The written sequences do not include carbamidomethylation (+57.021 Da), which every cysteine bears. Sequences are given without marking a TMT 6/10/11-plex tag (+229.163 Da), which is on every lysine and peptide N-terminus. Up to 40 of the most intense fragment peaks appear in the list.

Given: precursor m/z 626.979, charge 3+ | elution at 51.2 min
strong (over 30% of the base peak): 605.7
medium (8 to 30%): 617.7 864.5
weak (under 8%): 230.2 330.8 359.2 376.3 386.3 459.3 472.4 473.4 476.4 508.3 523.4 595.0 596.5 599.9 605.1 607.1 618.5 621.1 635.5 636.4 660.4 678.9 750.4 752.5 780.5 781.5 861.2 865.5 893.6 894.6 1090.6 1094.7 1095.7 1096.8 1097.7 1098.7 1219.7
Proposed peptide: WNGYNPEEHM[Oxidation]K
Assignment confidence: very strong, 99%
Modified residues: oxidation on M10
Formula: C78[13C]8H125N19[15N]2O24S
Intensity explained: 25%
From protein: Pre-mRNA-splicing factor SLU7 (SLU7, O95391)
Matched peaks: y1 (376.3) | y2 (523.4) | y3 (660.4) | y3^2 (330.8) | y6^2 (508.3) | b4 (750.4) | b5 (864.5) | b7 (1090.6) | b8 (1219.7) | b9^2 (678.9) | b10^2 (752.5) | b6-H2O^2 (472.4) | b5 isotope (865.5)

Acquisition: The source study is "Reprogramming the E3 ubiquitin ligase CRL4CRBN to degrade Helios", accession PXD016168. The specimen is from Homo sapiens. Experimental condition: run type: fraction series; strain: Jurkat; material: cells; health: T-cell acute lymphoblastic leukemia cell line; time: 4 hours; tmt channels: vehicle (DMSO) x3, ALV1 1 µM, ALV2 1 µM; fraction: 20. The protein sample was treated with trypsin for digestion. Instrument: Orbitrap Fusion Lumos; fragmentation: CID. Fragment tolerance: 0.5 m/z.